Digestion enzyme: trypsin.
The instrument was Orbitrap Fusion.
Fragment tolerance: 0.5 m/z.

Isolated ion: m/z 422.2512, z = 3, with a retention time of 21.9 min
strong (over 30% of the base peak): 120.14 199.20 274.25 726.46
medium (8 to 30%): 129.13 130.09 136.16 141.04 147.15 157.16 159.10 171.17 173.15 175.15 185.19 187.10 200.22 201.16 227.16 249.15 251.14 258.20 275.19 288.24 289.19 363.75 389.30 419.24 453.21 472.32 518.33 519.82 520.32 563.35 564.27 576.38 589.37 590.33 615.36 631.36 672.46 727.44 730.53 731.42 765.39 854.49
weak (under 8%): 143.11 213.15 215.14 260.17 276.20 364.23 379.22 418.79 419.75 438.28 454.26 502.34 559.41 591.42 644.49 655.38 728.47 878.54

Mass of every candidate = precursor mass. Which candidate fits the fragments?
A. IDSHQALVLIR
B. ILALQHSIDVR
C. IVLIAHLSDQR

Answer: B, ILALQHSIDVR. Matched b and y fragment ions: 9 for A, 12 for B and 3 for C.

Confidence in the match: firm, 99%
Fragment matches:
157.16: y1-H2O
175.15: y1
199.20: a2
227.16: b2
274.25: y2
363.75: y6 2+
389.30: y3
418.79: y7-H2O 2+
502.34: y4
519.82: y9 2+
576.38: y10 2+
589.37: y5
590.33: y5 isotope
726.46: y6
727.44: y6 isotope
854.49: y7